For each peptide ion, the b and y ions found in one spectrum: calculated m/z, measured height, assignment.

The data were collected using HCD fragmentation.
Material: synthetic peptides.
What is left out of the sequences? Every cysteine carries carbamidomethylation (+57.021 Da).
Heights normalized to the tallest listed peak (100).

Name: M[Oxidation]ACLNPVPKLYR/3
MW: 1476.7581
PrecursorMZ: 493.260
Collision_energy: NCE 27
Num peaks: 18
175.119 3 y1
219.080 6 b2
338.182 1 y2
338.711 17 y5^2
379.110 4 b3
436.771 12 y7^2
451.266 3 y3
492.194 2 b4
493.793 21 y8^2
550.335 10 y9^2
579.361 2 y4
606.237 32 b5
630.350 29 y10^2
665.869 13 y11^2
676.414 100 y5
703.290 4 b6
872.535 12 y7
986.578 3 y8

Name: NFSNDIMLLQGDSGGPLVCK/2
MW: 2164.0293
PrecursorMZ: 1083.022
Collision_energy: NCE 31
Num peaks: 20
147.113 9 y1
262.119 51 b2
307.143 100 y2
349.151 12 b3
406.212 31 y3
578.221 39 b5
616.349 35 y5
691.305 23 b6
730.392 24 y7
817.424 50 y8
822.345 15 b7
932.451 20 y9
935.429 16 b8
989.472 96 y10
1048.513 4 b9
1117.531 52 y11
1230.615 71 y12
1343.699 39 y13
1474.739 38 y14
1587.823 4 y15

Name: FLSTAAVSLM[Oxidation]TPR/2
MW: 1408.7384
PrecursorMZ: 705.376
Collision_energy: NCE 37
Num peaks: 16
175.119 15 y1
261.160 82 b2
272.172 40 y2
348.192 14 b3
373.219 19 y3
410.223 3 y7^2
520.255 21 y4
591.314 4 b6
633.339 23 y5
720.371 100 y6
777.414 1 b8
819.439 66 y7
890.476 66 y8
961.514 32 y9
1062.561 18 y10
1149.593 42 y11

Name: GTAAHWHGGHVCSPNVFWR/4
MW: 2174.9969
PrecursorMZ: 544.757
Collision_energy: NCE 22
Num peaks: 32
159.076 11 b2
175.119 4 y1
254.637 13 y3^2
304.171 7 y4^2
361.198 30 y2
381.178 3 b7^2
409.719 29 y6^2
424.521 14 b12^3
438.210 3 b5
453.235 6 y7^2
453.532 20 b13^3
485.883 3 b14^3
506.728 9 b10^2
508.267 100 y3
523.897 44 b15^3
533.250 3 y8^2
556.263 6 b11^2
556.920 11 b16^3
580.272 3 y14^3
607.335 31 y4
625.958 7 y15^3
636.278 11 b12^2
649.638 16 y16^3
667.969 27 b18^3
673.317 67 y17^3
679.794 36 b13^2
708.336 4 y12^2
721.378 13 y5
785.342 86 b15^2
818.431 17 y6
834.876 21 b16^2
905.463 6 y7

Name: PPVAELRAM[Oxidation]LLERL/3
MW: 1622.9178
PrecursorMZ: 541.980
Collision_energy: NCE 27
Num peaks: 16
132.102 3 y1
195.113 3 b2
288.203 3 y2
294.181 4 b3
365.218 1 b4
382.227 1 b7^2
494.261 9 b5
509.297 3 y8^2
530.330 3 y4
565.839 23 y9^2
604.347 1 b11^2
630.361 8 y10^2
665.879 43 y11^2
668.868 4 b12^2
715.413 32 y12^2
763.940 100 y13^2

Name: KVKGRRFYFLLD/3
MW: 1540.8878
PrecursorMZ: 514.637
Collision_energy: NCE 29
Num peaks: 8
134.045 23 y1
247.129 14 y2
518.314 1 b8^2
591.848 17 b9^2
648.390 100 b10^2
657.870 11 y10^2
704.932 30 b11^2
707.404 13 y11^2

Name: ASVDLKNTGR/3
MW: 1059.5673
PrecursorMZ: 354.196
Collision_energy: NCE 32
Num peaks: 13
159.076 14 b2
175.119 11 y1
232.140 8 y2
288.167 15 y5^2
333.188 19 y3
344.709 15 y6^2
402.222 16 y7^2
447.231 100 y4
451.756 8 y8^2
495.272 4 y9^2
575.326 73 y5
688.410 29 y6
803.437 49 y7

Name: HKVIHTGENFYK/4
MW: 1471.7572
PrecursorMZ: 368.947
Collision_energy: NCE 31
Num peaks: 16
147.113 88 y1
155.592 3 y2^2
205.796 3 b5^3
229.126 8 y3^2
266.161 23 b2
301.500 11 b8^3
308.190 55 b5^2
310.176 100 y2
358.714 20 b6^2
387.224 57 b7^2
451.746 57 b8^2
457.245 17 y3
478.314 17 b4
508.767 28 b9^2
571.287 5 y4
615.373 12 b5

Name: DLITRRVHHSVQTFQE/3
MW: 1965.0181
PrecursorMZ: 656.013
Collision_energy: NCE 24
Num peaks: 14
148.060 33 y1
229.118 4 b2
276.119 21 y2
423.187 3 y3
496.293 2 b8^2
524.235 2 y4
564.823 5 b9^2
608.339 2 b10^2
652.294 3 y5
657.873 16 b11^2
721.902 30 b12^2
772.426 43 b13^2
845.960 100 b14^2
909.990 37 b15^2

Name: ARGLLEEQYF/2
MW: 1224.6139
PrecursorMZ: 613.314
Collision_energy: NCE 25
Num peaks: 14
166.086 25 y1
228.146 1 b2
320.692 2 b6^2
329.150 35 y2
385.214 9 b7^2
398.251 4 b4
449.243 17 b8^2
457.208 2 y3
511.335 14 b5
530.775 14 b9^2
640.378 21 b6
769.420 21 b7
897.479 100 b8
1060.542 22 b9